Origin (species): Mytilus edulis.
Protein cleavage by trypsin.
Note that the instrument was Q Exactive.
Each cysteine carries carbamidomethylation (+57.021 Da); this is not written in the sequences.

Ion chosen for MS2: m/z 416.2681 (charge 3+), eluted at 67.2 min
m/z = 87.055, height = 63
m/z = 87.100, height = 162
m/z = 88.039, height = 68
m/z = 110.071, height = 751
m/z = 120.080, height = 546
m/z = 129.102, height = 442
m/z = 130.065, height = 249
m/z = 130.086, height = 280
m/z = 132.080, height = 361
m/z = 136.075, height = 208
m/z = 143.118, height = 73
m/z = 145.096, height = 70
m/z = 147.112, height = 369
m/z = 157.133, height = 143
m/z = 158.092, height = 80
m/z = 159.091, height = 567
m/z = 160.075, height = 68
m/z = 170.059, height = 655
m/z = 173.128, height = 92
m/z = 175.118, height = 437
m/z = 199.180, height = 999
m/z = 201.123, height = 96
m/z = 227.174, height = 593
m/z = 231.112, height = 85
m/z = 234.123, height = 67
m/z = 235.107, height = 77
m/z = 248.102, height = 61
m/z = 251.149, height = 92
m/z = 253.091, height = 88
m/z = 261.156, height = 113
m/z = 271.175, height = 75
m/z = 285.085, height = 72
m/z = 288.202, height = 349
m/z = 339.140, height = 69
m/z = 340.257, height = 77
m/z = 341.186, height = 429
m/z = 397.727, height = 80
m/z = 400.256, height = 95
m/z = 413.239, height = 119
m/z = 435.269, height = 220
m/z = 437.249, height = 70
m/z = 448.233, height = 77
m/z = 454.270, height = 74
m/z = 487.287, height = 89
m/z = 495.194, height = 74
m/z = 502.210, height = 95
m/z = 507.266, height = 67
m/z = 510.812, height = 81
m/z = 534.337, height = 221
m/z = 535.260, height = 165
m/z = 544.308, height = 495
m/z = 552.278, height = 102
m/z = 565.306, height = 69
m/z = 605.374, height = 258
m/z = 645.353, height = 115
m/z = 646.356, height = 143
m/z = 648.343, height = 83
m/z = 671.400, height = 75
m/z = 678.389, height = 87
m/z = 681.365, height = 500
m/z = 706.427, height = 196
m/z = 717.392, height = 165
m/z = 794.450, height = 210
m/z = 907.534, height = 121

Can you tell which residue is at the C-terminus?
K, lysine.

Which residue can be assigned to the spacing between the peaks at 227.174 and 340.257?
A gap of 113.083 fits leucine or isoleucine (L/I), residue mass 113.084.

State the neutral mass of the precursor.
Applying (m/z − 1.00728) × 3 yields 1245.782 Da.

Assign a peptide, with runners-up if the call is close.
LLILIHGSGPVK (high)

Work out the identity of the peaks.
110.071	H immonium
129.102	y1-H2O
130.086	y1-NH3
147.112	y1
199.180	a2
227.174	b2
339.140	internal HGSG
340.257	b3
341.186	y7++
397.727	y8++
400.256	y4
454.270	y9++
487.287	y5
510.812	y10++
544.308	y6
681.365	y7
794.450	y8
907.534	y9

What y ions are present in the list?
y1, y4, y5, y6, y7, y8, y9 and y10.